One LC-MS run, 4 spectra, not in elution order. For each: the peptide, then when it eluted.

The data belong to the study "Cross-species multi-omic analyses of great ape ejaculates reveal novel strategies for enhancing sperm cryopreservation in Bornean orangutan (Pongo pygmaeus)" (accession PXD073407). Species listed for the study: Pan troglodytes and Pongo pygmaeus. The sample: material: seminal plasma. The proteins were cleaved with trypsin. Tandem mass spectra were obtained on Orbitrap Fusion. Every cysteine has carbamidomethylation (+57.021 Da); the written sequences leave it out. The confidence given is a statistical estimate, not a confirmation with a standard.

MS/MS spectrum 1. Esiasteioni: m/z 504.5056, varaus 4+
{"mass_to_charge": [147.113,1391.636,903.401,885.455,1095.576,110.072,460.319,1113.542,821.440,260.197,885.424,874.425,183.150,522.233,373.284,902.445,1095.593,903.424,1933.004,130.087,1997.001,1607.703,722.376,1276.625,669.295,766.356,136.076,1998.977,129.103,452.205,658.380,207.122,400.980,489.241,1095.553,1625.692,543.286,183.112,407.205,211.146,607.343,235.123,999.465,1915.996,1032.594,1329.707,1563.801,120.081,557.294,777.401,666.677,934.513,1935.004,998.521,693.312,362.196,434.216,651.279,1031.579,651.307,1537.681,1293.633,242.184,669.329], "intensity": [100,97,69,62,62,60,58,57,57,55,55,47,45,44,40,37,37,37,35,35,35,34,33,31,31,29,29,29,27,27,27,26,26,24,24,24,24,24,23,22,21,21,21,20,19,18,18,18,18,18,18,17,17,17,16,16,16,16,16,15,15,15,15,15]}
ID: QVSHSFPHPLYDM[+15.9949]SLLK
Confidence: 0.99
Fragment matches:
  147.113 y1
  1391.636 b12-NH3
  903.401 b8-NH3
  1095.576 y9
  110.072 immonium H
  460.319 y4
  1113.542 b10-NH3
  821.440 y7-CH4SO
  260.197 y2
  885.424 y7
  183.150 int PL-CO
  522.233 b5-NH3
  373.284 y3
  902.445 b8-H2O
  130.087 y1-NH3
  722.376 y6
  1276.625 b11-NH3
  669.295 b6-NH3
  766.356 b7-NH3
  136.076 immonium Y
  129.103 y1-H2O
  452.205 b8-NH3(2+)
  658.380 y6-CH4SO
  1625.692 b14-NH3
  211.146 int PL
  607.343 y5
  999.465 b9-H2O
  1329.707 y11
  1563.801 y13
  120.081 immonium F
  998.521 y8
  434.216 b4-H2O
  1031.579 y9-CH4SO
  1537.681 b13-H2O
  1293.633 b11
  242.184 y2-H2O
Recorded at 41.2 min

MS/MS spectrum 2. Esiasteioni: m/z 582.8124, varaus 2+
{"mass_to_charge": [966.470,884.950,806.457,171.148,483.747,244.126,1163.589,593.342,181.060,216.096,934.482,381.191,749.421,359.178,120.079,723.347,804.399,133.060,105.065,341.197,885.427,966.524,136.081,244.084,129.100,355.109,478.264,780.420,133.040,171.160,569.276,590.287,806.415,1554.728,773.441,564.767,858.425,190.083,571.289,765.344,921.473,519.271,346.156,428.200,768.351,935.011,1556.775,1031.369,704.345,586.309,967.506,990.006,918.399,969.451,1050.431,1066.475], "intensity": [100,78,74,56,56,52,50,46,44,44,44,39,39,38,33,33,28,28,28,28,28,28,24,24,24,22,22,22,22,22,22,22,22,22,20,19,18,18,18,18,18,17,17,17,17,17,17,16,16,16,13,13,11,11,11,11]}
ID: VVCGGVLVHPQ
Confidence: 0.99
Fragment matches:
  966.470 y9
  806.457 y8
  171.148 a2
  483.747 y9(2+)
  244.126 y2
  593.342 y5
  381.191 y3
  749.421 y7
  359.178 b3
Recorded at 29.7 min

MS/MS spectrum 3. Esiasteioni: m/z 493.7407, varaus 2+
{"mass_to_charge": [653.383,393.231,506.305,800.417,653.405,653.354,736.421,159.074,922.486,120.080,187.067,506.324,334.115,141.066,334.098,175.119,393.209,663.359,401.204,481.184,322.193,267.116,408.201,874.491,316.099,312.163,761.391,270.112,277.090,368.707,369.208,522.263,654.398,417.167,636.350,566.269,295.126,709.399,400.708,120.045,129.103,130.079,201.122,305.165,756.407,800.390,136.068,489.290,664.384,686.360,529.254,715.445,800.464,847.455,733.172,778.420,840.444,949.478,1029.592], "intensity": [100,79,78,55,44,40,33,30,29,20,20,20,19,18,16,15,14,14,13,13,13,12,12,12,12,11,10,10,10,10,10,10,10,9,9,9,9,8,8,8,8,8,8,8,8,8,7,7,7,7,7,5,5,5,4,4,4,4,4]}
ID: GEM[+15.9949]FLAFR
Confidence: 0.99
Fragment matches:
  653.383 y5
  393.231 y3
  506.305 y4
  800.417 y6
  736.421 y6-CH4SO
  159.074 a2
  120.080 immonium F
  334.115 b3
  175.119 y1
  481.184 b4
  322.193 y2
  408.201 int M[+15.9949]FL
  316.099 b3-H2O
  270.112 b3-CH4SO
  277.090 int EM[+15.9949]
  636.350 y5-NH3
  400.708 y6(2+)
  305.165 y2-NH3
  489.290 y4-NH3
Recorded at 42.5 min

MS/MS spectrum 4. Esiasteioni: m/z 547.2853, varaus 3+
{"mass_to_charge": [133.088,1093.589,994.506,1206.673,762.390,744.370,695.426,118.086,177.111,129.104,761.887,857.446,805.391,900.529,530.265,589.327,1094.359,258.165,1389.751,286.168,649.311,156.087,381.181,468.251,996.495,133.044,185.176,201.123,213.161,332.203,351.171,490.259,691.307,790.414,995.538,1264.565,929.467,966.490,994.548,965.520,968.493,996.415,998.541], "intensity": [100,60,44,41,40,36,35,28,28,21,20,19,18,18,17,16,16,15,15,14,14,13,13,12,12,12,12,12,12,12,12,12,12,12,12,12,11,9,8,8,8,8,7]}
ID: KLQCVDLHVISNDV
Confidence: 0.99
Fragment matches:
  1093.589 b9
  994.506 b8
  1206.673 b10
  744.370 b6
  118.086 y1
  177.111 b3-NH3(2+)
  761.887 b13(2+)
  857.446 b7
  530.265 b4
  1389.751 b12-H2O
  133.044 immonium C(cam)
Recorded at 43.9 min